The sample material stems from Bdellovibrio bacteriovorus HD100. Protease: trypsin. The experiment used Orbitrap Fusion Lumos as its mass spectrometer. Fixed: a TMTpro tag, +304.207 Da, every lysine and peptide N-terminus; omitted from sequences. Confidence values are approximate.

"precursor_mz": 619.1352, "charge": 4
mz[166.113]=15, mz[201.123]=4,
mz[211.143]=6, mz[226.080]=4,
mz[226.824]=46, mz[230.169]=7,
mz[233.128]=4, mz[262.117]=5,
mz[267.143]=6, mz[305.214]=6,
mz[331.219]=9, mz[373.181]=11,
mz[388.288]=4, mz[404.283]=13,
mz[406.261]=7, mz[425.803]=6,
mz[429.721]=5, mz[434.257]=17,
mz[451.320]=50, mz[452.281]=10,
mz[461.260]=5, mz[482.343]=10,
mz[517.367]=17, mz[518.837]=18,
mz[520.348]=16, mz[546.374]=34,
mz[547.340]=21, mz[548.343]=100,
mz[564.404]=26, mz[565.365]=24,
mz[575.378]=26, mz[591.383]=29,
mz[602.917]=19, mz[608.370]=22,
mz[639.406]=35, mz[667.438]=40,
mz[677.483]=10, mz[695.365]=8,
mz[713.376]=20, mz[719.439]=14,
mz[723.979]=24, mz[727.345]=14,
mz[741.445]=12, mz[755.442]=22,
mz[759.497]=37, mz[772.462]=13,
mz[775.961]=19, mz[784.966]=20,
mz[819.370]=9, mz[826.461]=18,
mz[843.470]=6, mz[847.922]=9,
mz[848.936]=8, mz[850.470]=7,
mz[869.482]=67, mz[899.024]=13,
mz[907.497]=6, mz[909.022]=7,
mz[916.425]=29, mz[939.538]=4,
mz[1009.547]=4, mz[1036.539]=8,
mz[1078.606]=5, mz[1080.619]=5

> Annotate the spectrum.
y1 at 451.320; y2 at 564.404; y3 at 677.483; y10^2+ at 719.439; b4^2+ at 518.837; b5^2+ at 575.378; b6^2+ at 639.406; b8^2+ at 741.445; b9^2+ at 784.966; b11^2+ at 899.024; b9-18^2+ at 775.961; cleaved tag at 305.214

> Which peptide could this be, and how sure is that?
KTPTLQFGSVELLK [very high]

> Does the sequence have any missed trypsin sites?
n = 1; after K1.